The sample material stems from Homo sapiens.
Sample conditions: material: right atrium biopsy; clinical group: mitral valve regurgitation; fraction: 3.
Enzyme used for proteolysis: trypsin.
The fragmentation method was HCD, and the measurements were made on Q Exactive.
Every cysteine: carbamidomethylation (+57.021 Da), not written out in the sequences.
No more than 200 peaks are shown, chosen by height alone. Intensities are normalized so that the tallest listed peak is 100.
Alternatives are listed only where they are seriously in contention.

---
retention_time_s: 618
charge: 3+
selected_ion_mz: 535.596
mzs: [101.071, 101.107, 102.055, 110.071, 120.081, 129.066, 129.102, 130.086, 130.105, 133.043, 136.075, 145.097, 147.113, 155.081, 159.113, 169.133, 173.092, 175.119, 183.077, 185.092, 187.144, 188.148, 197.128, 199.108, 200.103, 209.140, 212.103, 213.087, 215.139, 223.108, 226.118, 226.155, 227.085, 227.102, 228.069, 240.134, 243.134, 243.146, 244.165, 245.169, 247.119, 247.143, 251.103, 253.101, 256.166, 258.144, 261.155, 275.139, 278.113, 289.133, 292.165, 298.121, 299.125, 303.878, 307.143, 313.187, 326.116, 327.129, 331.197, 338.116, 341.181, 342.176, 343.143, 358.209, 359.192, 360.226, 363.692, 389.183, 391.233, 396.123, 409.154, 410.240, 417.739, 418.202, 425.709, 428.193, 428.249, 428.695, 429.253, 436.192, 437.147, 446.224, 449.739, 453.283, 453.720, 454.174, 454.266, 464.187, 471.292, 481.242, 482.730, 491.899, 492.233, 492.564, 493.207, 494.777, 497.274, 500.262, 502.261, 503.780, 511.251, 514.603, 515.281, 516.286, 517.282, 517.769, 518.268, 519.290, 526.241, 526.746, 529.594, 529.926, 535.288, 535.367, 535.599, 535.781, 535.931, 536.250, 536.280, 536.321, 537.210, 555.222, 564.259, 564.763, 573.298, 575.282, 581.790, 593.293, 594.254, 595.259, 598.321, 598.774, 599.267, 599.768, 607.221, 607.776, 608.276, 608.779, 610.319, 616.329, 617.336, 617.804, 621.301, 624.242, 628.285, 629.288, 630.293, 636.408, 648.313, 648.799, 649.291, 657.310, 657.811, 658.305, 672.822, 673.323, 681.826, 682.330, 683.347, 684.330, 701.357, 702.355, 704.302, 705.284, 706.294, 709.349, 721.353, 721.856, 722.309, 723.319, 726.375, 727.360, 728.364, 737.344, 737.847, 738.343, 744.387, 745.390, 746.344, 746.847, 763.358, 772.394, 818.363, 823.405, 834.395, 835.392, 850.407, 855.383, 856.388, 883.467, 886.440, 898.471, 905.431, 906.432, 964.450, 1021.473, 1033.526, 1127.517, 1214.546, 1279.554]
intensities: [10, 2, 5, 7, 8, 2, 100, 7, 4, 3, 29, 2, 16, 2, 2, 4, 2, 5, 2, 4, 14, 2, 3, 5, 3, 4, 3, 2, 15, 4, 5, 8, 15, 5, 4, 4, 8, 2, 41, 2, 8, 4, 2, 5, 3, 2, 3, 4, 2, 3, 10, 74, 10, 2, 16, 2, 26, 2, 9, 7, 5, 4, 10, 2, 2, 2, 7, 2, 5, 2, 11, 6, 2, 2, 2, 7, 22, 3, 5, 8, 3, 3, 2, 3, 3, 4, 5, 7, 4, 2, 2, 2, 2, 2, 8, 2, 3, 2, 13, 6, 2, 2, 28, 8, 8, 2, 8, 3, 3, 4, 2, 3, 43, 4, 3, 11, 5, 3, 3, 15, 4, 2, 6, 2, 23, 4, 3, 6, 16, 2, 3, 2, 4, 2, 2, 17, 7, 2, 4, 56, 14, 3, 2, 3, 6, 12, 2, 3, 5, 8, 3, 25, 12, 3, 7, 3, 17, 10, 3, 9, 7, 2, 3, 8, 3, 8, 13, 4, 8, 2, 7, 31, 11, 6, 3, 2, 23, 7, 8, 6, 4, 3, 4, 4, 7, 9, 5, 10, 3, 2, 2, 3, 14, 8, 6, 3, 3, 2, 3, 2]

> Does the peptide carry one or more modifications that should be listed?
No modifications to list.

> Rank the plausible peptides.
YKVSYNKQTGECK (99%)

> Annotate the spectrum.
  147.113 y1
  307.143 y2
  493.207 y4
  594.254 y5
  722.309 y6
  850.407 y7
  425.709 y7++
  964.450 y8
  482.730 y8++
  1127.517 y9
  564.259 y9++
  1214.546 y10
  607.776 y10++
  657.310 y11++
  721.353 y12++
  481.242 y12+++
  292.165 b2
  391.233 b3
  883.467 b7
  129.102 y1-H2O
  130.086 y1-NH3
  289.133 y2-H2O
  704.302 y6-H2O
  705.284 y6-NH3
  598.774 y10-H2O++
  599.267 y10-NH3++
  648.799 y11-NH3++
  275.139 b2-NH3
  529.594 prec-H2O+++
  535.599 prec+++
  358.209 int(KQT)
  101.071 imm Q
  101.107 imm K
  102.055 imm E
  133.043 imm C(cam)
  136.075 imm Y
  130.105 y1-H2O isotope
  529.926 prec-H2O+++ isotope
  535.931 prec+++ isotope
  564.763 y9++ isotope
  595.259 y5 isotope
  599.768 y10-NH3++ isotope
  608.276 y10++ isotope
  608.779 y10++ 2nd isotope
  657.811 y11++ isotope
  721.856 y12++ isotope